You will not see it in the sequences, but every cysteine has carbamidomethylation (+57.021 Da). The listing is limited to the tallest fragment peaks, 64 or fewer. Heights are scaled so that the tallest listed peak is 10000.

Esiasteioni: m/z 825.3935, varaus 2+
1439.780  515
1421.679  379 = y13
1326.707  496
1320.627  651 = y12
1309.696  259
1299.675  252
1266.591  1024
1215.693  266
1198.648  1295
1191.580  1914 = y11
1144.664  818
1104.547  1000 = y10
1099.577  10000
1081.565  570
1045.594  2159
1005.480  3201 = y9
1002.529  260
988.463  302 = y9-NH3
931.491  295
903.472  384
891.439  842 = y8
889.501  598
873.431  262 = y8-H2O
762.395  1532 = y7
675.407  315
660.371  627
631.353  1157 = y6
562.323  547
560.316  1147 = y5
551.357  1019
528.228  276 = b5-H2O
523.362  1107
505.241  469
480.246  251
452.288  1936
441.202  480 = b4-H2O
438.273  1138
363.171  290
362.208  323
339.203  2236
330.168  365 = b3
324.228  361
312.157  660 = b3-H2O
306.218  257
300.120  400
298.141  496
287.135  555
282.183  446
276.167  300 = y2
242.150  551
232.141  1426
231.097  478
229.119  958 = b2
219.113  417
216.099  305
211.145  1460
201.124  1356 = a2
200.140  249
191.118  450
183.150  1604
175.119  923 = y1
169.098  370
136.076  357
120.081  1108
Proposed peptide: DLTESVNEMAGNLTR
How sure: 0.99
Modified residues: none
Molecular formula: C66H112N20O27S
Monoisotopic mass: 1648.7726 Da
Precursor error: -0.1 ppm
Matched intensity: 30%
Measured neutral mass: 1648.772 Da
Stretches of unproven order: D1-L2, G11-L13

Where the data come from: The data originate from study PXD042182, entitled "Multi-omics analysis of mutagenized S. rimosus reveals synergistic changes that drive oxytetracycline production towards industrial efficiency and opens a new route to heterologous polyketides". Sample: Streptomyces rimosus subsp. rimosus. The sample: material: cells. Digestion enzyme: trypsin. Data acquired on Q Exactive HF. Fragment m/z values are singly charged equivalents where a charge could be assigned, and as recorded otherwise.